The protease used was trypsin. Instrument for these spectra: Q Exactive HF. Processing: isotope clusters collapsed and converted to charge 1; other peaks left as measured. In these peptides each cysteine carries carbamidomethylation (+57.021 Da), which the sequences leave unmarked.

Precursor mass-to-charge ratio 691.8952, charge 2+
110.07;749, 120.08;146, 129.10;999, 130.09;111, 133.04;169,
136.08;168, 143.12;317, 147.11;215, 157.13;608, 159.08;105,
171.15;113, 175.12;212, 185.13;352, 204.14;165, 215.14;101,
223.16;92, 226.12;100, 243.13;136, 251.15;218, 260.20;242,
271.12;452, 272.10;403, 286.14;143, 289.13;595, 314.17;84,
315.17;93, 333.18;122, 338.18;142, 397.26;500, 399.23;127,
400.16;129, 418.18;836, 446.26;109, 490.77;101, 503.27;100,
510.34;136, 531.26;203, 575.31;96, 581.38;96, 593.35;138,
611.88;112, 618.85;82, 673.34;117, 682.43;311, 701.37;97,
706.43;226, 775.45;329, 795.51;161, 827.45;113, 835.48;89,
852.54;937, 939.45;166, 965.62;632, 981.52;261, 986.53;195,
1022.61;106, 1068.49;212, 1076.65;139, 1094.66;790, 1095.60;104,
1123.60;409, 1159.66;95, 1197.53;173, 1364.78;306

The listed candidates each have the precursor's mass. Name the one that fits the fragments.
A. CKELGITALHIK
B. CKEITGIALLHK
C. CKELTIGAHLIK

A, sequence CKELGITALHIK. The b and y ions that match come to 18 for A, 13 for B and 13 for C.

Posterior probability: 0.99
Explained peaks:
m/z 110.07: Imm-H
m/z 129.10: y1-H2O
m/z 130.09: y1-NH3
m/z 133.04: a1
m/z 147.11: y1
m/z 157.13: int AL-CO
m/z 185.13: int AL
m/z 215.14: int IT
m/z 223.16: int LH-CO
m/z 243.13: int EL
m/z 251.15: int LH
m/z 260.20: y2
m/z 271.12: b2-H2O
m/z 272.10: b2-NH3
m/z 289.13: b2
m/z 397.26: y3
m/z 400.16: b3-H2O
m/z 418.18: b3
m/z 503.27: a4
m/z 510.34: y4
m/z 531.26: b4
m/z 581.38: y5
m/z 611.88: y11^2
m/z 618.85: b11^2
m/z 682.43: y6
m/z 701.37: b6
m/z 795.51: y7
m/z 852.54: y8
m/z 965.62: y9
m/z 986.53: b9
m/z 1076.65: y10-H2O
m/z 1094.66: y10
m/z 1095.60: a10
m/z 1123.60: b10